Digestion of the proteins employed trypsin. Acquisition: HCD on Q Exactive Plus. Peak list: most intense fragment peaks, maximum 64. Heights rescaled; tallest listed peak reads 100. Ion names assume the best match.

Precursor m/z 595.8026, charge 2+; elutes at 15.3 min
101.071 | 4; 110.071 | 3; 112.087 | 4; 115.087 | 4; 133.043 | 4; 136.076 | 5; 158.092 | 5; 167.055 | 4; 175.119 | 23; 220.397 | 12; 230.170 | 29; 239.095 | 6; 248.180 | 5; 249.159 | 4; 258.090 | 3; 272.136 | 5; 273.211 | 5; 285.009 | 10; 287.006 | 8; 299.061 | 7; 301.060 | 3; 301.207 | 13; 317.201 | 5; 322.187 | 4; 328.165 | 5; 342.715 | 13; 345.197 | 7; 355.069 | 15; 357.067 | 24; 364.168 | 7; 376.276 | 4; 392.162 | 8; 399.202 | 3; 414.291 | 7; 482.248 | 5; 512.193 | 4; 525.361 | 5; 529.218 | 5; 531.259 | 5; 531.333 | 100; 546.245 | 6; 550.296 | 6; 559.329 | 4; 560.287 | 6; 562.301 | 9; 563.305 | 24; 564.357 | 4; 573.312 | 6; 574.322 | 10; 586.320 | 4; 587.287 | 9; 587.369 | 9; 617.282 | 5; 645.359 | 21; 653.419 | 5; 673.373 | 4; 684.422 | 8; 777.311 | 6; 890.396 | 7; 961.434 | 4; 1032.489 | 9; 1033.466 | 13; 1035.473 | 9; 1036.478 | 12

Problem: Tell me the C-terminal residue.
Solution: R, that is, arginine.

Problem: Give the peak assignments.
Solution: 112.09 is imm R-NH3 | 133.04 is imm C(cam) | 158.09 is y1-NH3 | 175.12 is y1 | 230.17 is whole tag | 272.14 is y2-NH3 | 273.21 is a1 | 301.21 is b1 | 414.29 is b2 | 529.22 is y4-NH3 | 546.25 is y4 | 574.32 is b3 | 587.29 is precursor-NH3^2 | 617.28 is y5 | 645.36 is b4 | 777.31 is y6 | 890.40 is y7

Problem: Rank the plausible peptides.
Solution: [TMT6plex]-ALC[Carbamidomethyl]APC[Carbamidomethyl]NR
Conf.: secure, 99%